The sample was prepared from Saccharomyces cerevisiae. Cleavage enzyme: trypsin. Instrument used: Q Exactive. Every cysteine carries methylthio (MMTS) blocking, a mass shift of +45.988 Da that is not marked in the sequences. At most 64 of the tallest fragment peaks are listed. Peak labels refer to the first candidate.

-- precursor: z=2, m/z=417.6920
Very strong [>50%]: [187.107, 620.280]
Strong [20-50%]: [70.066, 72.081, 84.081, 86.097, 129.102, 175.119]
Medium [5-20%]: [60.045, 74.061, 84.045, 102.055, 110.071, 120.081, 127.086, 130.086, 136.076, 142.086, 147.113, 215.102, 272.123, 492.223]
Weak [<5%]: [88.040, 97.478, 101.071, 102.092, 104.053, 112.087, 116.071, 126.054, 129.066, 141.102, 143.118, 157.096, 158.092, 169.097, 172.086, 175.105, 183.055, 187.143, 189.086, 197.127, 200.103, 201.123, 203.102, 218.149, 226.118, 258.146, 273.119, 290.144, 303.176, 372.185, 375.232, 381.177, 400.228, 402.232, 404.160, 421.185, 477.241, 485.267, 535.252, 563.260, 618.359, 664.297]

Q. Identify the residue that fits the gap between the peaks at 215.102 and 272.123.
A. The difference is 57.021, which corresponds to glycine (G), residue mass 57.021.

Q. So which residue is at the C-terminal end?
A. Arginine, symbol R.

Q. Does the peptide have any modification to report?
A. Modifications to report: none.

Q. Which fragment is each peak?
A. y1 at 175.119, y2 at 290.144, y3 at 421.185, y4 at 492.223, y5 at 563.260, y6 at 620.280, b2 at 215.102, b3 at 272.123, y1-17 at 158.092, y2-17 at 273.119, y3-17 at 404.160, a1 at 88.040, a2 at 187.107, internal GA-28 at 101.071, internal GA at 129.066, internal VG-28 at 129.102, internal VG at 157.096, internal GAA at 200.103, imm V at 72.081, imm M at 104.053, imm R-17 at 112.087

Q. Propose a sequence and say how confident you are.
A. DVGAAMDR
Assignment confidence: 99%

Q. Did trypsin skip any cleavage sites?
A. No missed cleavages.

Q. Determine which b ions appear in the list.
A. b2 and b3.